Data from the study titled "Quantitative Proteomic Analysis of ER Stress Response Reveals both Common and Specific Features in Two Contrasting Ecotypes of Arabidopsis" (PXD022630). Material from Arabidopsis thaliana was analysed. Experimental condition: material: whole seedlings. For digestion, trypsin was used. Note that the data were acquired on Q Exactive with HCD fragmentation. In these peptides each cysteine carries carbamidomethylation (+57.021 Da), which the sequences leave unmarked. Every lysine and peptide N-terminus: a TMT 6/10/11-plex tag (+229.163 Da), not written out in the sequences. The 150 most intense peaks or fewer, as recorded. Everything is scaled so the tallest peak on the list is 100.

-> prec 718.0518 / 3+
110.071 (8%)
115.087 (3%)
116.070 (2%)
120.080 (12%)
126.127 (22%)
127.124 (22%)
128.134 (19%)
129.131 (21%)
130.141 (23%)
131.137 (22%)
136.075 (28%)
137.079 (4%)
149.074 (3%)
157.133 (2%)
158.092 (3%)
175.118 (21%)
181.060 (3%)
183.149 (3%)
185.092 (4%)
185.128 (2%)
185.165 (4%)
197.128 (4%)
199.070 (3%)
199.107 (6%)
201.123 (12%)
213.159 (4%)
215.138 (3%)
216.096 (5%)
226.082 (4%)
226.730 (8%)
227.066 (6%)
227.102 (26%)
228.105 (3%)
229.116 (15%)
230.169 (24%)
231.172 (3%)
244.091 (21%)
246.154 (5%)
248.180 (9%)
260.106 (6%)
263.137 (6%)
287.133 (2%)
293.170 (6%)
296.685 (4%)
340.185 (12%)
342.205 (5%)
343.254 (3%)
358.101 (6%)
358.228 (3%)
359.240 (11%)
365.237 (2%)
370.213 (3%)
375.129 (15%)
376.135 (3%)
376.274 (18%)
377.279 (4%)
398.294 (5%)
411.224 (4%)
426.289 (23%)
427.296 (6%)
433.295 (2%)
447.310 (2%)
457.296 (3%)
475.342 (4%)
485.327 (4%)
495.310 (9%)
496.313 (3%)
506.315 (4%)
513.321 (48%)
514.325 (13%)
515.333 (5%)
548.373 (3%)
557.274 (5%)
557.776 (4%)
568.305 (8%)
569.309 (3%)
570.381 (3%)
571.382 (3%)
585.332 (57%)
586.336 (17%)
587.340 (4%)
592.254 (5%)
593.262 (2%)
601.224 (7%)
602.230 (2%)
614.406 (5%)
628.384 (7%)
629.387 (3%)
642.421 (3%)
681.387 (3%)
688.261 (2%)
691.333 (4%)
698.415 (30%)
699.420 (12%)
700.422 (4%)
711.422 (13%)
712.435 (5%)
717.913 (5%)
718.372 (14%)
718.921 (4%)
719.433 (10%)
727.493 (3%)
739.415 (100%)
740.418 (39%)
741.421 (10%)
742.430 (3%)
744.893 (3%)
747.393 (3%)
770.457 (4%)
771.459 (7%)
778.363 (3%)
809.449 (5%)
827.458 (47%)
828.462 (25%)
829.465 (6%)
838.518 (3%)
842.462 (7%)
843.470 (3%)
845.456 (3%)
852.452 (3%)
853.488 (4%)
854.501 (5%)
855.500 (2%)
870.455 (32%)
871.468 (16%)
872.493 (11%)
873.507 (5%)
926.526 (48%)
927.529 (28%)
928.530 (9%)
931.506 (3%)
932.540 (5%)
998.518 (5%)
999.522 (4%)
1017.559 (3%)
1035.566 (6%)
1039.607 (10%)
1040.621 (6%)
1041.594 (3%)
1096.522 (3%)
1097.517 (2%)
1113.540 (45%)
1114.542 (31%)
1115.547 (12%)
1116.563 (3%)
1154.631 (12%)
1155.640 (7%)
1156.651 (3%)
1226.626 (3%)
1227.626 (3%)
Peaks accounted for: 175.118 [y1]; 246.154 [y2]; 359.240 [y3]; 585.332 [y5]; 293.170 [y5(2+)]; 698.415 [y6]; 827.458 [y7]; 926.526 [y8]; 1039.607 [y9]; 1154.631 [y10]; 426.289 [b2]; 513.321 [b3]; 739.415 [b5]; 870.455 [b6]; 998.518 [b7]; 1113.540 [b8]; 1226.626 [b9]; 158.092 [y1-17]; 568.305 [y5-17]; 681.387 [y6-17]; 809.449 [y7-18]; 495.310 [b3-18]; 852.452 [b6-18]; 1096.522 [b8-17]; 398.294 [a2]; 485.327 [a3]; 711.422 [a5]; 842.462 [a6]; 157.133 [internal IA-28]; 185.092 [internal SP]; 185.128 [internal IA]; 185.165 [internal IV-28]; 199.107 [internal PE-28]; 201.123 [internal DI-28]; 213.159 [internal IV]; 216.096 [internal QD-28]; 227.102 [internal PE]; 229.116 [internal DI]; 244.091 [internal QD]; 260.106 [internal MQ]; 340.185 [internal ELP]; 342.205 [internal IVE]; 375.129 [internal MQD]; 411.224 [internal PEIA]; 601.224 [internal PEMQD]; 230.169 [whole tag]; 126.127 [reporter ion]; 127.124 [reporter ion]; 128.134 [reporter ion]; 129.131 [reporter ion]; 130.141 [reporter ion]; 131.137 [reporter ion]; 228.105 [internal PE+i]; 231.172 [whole tag+i]; 376.135 [internal MQD+i]; 427.296 [b2+i]; 496.313 [b3-18+i]; 514.325 [b3+i]; 515.333 [b3+2i]; 569.309 [y5-17+i]; 586.336 [y5+i]; 587.340 [y5+2i]; 602.230 [internal PEMQD+i]; 699.420 [y6+i]; 700.422 [y6+2i]; 712.435 [a5+i]; 740.418 [b5+i]; 741.421 [b5+2i]; 742.430 [b5+3i]; 828.462 [y7+i]; 829.465 [y7+2i]; 843.470 [a6+i]; 871.468 [b6+i]; 927.529 [y8+i]; 928.530 [y8+2i]; 999.522 [b7+i]; 1040.621 [y9+i]; 1097.517 [b8-17+i]; 1114.542 [b8+i]; 1115.547 [b8+2i]; 1116.563 [b8+3i]; 1155.640 [y10+i]; 1156.651 [y10+2i]; 1227.626 [b9+i]
Putative IDs:
* PVSPEMQDIVELPEIAR - very high
Mods: only the fixed ones | Elemental formula: C92[13C]4H159N22[15N]O30S | Calculated mass: 2151.1448 Da | Precursor mass error: -5.2 ppm | Explained intensity: 78% | Measured neutral mass: 2151.134 Da | Residues the ladder does not order: P1-V2, P4-E5, P13-E14